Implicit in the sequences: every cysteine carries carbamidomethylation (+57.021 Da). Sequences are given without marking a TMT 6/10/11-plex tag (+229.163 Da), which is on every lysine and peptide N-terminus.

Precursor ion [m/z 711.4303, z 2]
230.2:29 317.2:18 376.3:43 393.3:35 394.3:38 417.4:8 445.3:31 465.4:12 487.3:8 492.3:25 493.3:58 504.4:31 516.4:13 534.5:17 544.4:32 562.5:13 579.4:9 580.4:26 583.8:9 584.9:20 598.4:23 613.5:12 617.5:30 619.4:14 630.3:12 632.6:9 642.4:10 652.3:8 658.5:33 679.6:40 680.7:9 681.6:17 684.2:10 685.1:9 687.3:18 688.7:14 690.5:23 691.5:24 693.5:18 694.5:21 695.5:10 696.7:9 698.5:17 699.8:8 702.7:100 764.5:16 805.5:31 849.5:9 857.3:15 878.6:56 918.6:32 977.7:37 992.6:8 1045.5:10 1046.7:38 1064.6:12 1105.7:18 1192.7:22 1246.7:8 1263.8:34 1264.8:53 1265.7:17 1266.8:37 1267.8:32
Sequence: SQVNFLQK (confidence 99%)
Calculated mass: 1420.8444 Da
Cleavages seen: 7 of 7
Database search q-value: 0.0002
Source protein: Centrosomal protein of 112 kDa (CEP112, Q8N8E3)
Fragment ions: [(317.2, "b1"), (376.3, "y1"), (417.4, "a2"), (445.3, "b2"), (487.3, "y2-NH3"), (504.4, "y2"), (516.4, "a3"), (544.4, "b3"), (617.5, "y3"), (658.5, "b4"), (702.7, "precursor-H2O²⁺"), (764.5, "y4"), (805.5, "b5"), (878.6, "y5"), (918.6, "b6"), (977.7, "y6"), (1046.7, "b7"), (1105.7, "y7")]

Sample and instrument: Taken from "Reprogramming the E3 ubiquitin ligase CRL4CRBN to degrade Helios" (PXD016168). This sample is of Homo sapiens origin. Conditions of this sample: run type: fraction series; strain: Jurkat; material: cells; health: T-cell acute lymphoblastic leukemia cell line; time: 4 hours; tmt channels: vehicle (DMSO) x3, ALV1 1 µM, ALV2 1 µM; fraction: 24. For digestion, trypsin was used. The peptide ions were fragmented by CID; the mass spectrometer was Orbitrap Fusion Lumos. Low-resolution MS/MS; allow 0.5 m/z on fragment masses.